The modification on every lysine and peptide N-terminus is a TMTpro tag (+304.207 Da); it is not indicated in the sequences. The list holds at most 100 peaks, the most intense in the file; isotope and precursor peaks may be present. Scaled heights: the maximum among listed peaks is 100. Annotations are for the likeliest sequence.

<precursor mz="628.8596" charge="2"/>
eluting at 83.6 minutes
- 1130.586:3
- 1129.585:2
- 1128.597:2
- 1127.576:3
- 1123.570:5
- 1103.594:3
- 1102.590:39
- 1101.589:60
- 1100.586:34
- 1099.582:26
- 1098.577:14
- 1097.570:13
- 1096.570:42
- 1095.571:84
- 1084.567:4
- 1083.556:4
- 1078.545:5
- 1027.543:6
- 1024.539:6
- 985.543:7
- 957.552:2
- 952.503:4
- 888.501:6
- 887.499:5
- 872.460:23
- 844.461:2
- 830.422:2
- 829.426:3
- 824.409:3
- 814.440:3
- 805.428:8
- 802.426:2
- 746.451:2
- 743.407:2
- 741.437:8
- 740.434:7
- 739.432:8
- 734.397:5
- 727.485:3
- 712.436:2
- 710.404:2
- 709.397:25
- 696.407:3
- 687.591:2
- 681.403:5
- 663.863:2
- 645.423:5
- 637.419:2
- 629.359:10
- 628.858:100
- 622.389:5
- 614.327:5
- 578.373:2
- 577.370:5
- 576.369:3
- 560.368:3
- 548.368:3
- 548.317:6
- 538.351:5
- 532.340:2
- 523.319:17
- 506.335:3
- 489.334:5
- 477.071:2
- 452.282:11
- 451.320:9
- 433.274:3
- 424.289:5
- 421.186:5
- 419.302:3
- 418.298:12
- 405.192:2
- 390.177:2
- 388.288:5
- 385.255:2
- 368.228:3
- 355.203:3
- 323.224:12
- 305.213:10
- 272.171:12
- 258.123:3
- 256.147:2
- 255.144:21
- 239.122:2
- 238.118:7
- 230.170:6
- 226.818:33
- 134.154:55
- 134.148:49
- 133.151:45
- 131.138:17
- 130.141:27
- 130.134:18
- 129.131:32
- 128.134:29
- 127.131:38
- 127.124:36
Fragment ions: 272.171 [y2 +PR], 385.255 [y3 +L], 548.317 [y4 +Y], 734.397 [y5 +W], 805.428 [y6 +A], 452.282 [b1 +F], 523.319 [b2 +A], 709.397 [b3 +W], 872.460 [b4 +Y], 985.543 [b5 +L], 255.144 [y2-NH3], 368.228 [y3-NH3], 424.289 [a1], 681.403 [a3], 844.461 [a4], 957.552 [a5], 628.858 [parent++], 421.186 [internal AWY], 305.213 [cleaved tag], 127.124 [reporter ion], 127.131 [reporter ion], 128.134 [reporter ion], 129.131 [reporter ion], 130.134 [reporter ion], 130.141 [reporter ion], 131.138 [reporter ion], 133.151 [reporter ion], 134.148 [reporter ion], 134.154 [reporter ion], 256.147 [y2-NH3 isotope], 629.359 [parent++ isotope], 710.404 [b3 isotope]
Leading candidate: FAWYLPR (very strong, 99%)
Modified residues: only the fixed ones
Precursor error: +0.7 ppm
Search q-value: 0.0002
Measured neutral mass: 1255.705 Da

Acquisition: Protease: trypsin. MS instrument: Orbitrap Fusion Lumos.